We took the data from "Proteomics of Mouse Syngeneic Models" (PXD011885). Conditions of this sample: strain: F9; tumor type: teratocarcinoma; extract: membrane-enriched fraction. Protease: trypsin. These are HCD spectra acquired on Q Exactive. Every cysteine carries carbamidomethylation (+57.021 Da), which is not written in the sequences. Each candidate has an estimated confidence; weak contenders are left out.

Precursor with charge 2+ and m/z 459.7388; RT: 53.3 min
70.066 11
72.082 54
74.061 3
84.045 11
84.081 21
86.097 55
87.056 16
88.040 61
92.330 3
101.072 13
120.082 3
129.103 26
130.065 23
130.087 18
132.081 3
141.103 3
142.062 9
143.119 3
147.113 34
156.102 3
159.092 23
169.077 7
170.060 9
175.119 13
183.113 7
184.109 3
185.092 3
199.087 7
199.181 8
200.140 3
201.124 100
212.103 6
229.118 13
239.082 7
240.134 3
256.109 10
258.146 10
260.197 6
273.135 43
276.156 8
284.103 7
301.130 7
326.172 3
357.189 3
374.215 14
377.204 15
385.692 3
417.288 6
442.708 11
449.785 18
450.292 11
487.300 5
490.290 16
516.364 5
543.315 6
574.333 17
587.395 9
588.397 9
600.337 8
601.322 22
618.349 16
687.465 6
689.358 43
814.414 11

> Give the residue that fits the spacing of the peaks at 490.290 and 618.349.
That is a gap of 128.059, so it matches glutamine (Q) (residue mass 128.059).

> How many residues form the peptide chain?
The peptide has 7 residues.

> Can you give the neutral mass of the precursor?
The value is 917.463 Da, the product of (m/z − 1.00728) and 2.

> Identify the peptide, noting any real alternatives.
* NWQLTEK (high)

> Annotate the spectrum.
immonium T (74.061) | immonium E-H2O (84.045) | immonium K-NH3 (84.081) | immonium L/I (86.097) | a1 (87.056) | immonium Q (101.072) | y1-H2O (129.103) | y1-NH3 (130.087) | y1 (147.113) | immonium W (159.092) | y2-H2O (258.146) | a2 (273.135) | y2 (276.156) | b2-NH3 (284.103) | b2 (301.130) | y3 (377.204) | y4 (490.290) | y5-H2O (600.337) | y5-NH3 (601.322) | y5 (618.349)

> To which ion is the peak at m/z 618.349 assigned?
What appears at m/z 618.349 is y5, namely the last 5 residues (QLTEK), charge 1+.

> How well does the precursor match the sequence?
The expected m/z is 459.7376, making the error +2.6 ppm.